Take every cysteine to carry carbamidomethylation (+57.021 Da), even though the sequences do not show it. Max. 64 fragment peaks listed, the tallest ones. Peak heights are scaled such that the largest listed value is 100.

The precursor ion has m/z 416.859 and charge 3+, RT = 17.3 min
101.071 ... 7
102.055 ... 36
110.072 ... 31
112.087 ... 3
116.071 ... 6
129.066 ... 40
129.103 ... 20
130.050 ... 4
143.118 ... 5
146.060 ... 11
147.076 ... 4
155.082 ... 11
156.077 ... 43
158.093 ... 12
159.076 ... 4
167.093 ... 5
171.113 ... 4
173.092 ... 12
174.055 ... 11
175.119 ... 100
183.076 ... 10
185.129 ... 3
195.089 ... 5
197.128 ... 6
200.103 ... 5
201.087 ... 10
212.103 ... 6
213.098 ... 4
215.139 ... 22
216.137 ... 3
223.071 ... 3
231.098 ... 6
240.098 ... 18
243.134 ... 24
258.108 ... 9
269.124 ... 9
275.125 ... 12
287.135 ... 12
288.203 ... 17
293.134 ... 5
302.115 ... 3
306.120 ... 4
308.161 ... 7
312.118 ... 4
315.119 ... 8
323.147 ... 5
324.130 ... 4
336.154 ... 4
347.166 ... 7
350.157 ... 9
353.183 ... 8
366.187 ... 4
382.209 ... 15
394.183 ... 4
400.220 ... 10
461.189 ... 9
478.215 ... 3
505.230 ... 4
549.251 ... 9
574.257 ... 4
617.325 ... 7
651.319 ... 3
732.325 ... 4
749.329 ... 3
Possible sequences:
* EQLEAEAQGHH	99%
Modified residues: none
Molecular formula: C51H77N17O20
Matched intensity: 31%
Bonds covered: 7 of 10
Taxon: Drosophila melanogaster
Measured neutral mass: 1247.555 Da
Residues the ladder does not order: E1-Q2, L3-E4, A5-E6
Identified fragments:
101.071 ... 7 imm(Q)
102.055 ... 36 a1
110.072 ... 31 imm(H)
112.087 ... 3 none
116.071 ... 6 none
129.066 ... 40 none
129.103 ... 20 none
130.050 ... 4 none
143.118 ... 5 none
146.060 ... 11 none
147.076 ... 4 none
155.082 ... 11 none
156.077 ... 43 y1
158.093 ... 12 none
159.076 ... 4 none
167.093 ... 5 none
171.113 ... 4 none
173.092 ... 12 none
174.055 ... 11 none
175.119 ... 100 none
183.076 ... 10 none
185.129 ... 3 none
195.089 ... 5 none
197.128 ... 6 none
200.103 ... 5 none
201.087 ... 10 none
212.103 ... 6 none
213.098 ... 4 none
215.139 ... 22 none
216.137 ... 3 none
223.071 ... 3 none
231.098 ... 6 y4-NH3 2+
240.098 ... 18 b2-H2O
243.134 ... 24 none
258.108 ... 9 b2
269.124 ... 9 none
275.125 ... 12 y5 2+
287.135 ... 12 none
288.203 ... 17 none
293.134 ... 5 y2
302.115 ... 3 none
306.120 ... 4 none
308.161 ... 7 none
312.118 ... 4 none
315.119 ... 8 none
323.147 ... 5 internal QGH
324.130 ... 4 none
336.154 ... 4 none
347.166 ... 7 none
350.157 ... 9 y3
353.183 ... 8 b3-H2O
366.187 ... 4 none
382.209 ... 15 none
394.183 ... 4 internal AQGH
400.220 ... 10 none
461.189 ... 9 y4-NH3
478.215 ... 3 y4
505.230 ... 4 none
549.251 ... 9 y5
574.257 ... 4 none
617.325 ... 7 none
651.319 ... 3 none
732.325 ... 4 none
749.329 ... 3 y7

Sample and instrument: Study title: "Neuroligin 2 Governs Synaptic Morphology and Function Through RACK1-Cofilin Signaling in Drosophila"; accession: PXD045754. The sample originates from Drosophila melanogaster. The sample: extract: affinity pull-down. The proteins underwent trypsin digestion. How were the spectra acquired? On Q Exactive, using HCD.